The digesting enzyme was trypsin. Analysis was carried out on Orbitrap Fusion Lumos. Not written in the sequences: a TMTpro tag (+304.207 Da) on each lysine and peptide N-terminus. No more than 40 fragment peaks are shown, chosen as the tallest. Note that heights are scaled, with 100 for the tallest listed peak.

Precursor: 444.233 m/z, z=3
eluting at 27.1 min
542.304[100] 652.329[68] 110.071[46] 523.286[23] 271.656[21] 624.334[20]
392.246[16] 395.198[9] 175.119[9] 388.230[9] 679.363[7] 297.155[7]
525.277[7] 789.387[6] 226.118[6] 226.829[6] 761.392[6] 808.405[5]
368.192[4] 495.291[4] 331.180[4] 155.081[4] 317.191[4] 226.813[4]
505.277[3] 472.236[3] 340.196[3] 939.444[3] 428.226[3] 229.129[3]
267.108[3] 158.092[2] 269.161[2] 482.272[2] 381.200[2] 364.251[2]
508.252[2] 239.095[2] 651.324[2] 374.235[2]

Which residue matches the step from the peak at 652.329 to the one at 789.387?
The observed gap, 137.058, agrees with the residue mass of histidine (H), 137.059.

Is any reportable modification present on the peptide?
No, none to report.

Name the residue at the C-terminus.
It is arginine (R).

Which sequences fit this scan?
- SMEHPGAAAR 99%

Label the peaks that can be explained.
110.071 = Imm-H; 155.081 = PG internal; 158.092 = y1-NH3; 175.119 = y1; 226.118 = PGA internal; 229.129 = y2-NH3; 267.108 = EH internal; 271.656 = y6++; 297.155 = PGAA internal; 317.191 = y3; 364.251 = a1; 368.192 = PGAAA internal; 388.230 = y4; 392.246 = b1; 395.198 = b4++; 428.226 = y5-NH3; 472.236 = b6++; 495.291 = a2; 505.277 = b2-H2O; 523.286 = b2; 525.277 = y6-NH3; 542.304 = y6; 624.334 = a3; 652.329 = b3; 679.363 = y7; 761.392 = a4; 789.387 = b4; 808.405 = y8; 939.444 = y9

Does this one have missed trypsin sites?
The peptide contains none.

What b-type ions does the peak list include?
b1, b2, b3, b4 and b6.